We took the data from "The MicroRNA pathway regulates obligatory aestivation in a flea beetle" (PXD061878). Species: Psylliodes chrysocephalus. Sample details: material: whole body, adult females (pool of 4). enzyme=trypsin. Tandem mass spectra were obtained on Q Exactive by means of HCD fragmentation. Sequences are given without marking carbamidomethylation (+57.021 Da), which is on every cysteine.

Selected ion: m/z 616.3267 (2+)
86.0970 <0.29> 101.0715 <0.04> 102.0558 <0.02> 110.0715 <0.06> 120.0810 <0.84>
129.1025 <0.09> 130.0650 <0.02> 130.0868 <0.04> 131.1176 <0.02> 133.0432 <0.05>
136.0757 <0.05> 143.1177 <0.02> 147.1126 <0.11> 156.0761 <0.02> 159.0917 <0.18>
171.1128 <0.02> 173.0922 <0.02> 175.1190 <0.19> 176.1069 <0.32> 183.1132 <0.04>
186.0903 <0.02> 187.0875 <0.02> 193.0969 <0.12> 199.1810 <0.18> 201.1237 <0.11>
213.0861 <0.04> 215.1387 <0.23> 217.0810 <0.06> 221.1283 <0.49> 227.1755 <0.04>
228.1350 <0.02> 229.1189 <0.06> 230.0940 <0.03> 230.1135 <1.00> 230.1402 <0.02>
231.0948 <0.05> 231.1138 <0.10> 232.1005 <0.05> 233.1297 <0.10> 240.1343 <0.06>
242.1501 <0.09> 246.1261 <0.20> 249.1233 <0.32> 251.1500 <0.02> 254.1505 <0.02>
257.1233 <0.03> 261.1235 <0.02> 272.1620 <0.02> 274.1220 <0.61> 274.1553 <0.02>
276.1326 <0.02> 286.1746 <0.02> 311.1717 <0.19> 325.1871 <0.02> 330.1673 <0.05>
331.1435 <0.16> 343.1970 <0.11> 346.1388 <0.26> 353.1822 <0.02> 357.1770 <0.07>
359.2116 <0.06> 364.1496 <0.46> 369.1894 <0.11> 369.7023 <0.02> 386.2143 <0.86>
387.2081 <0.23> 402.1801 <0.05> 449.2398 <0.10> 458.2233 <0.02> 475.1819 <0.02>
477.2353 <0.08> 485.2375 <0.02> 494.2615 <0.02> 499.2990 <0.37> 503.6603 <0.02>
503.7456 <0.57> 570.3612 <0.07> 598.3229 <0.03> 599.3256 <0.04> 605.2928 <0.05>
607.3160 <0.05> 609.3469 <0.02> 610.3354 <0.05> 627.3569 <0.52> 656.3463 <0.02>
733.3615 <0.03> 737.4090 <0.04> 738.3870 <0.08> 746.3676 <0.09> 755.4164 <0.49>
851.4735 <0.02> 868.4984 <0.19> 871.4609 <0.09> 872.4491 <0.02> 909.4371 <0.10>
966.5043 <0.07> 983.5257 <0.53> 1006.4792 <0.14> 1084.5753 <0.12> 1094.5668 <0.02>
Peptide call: FTDLQQLPNR, probability 99%
Modifications: none
Molecular formula: C54H86N16O17
Cleavages seen: 8 of 9
Protein match: Obscurin (PSYICH_LOCUS8494, A0A9P0GFX6)
Stretches of unproven order: P8-N9
Annotated peaks: 86.0970 imm(L/I); 101.0715 imm(Q); 120.0810 imm(F); 175.1190 y1; 201.1237 int. DL-CO; 217.0810 int. TD; 221.1283 a2; 229.1189 int. DL; 231.1138 b2-H2O; 242.1501 int. LQ; 249.1233 b2; 257.1233 int. QQ; 325.1871 int. LPN; 330.1673 int. TDL; 346.1388 b3-H2O; 357.1770 int. DLQ; 364.1496 b3; 369.1894 y3-NH3; 369.7023 y6-NH3++; 386.2143 y3; 449.2398 a4; 458.2233 int. TDLQ; 477.2353 b4; 485.2375 int. DLQQ; 499.2990 y4; 605.2928 b5; 607.3160 precursor-H2O++; 610.3354 y5-NH3; 627.3569 y5; 738.3870 y6-NH3; 755.4164 y6; 851.4735 y7-NH3; 868.4984 y7; 966.5043 y8-NH3; 983.5257 y8; 1084.5753 y9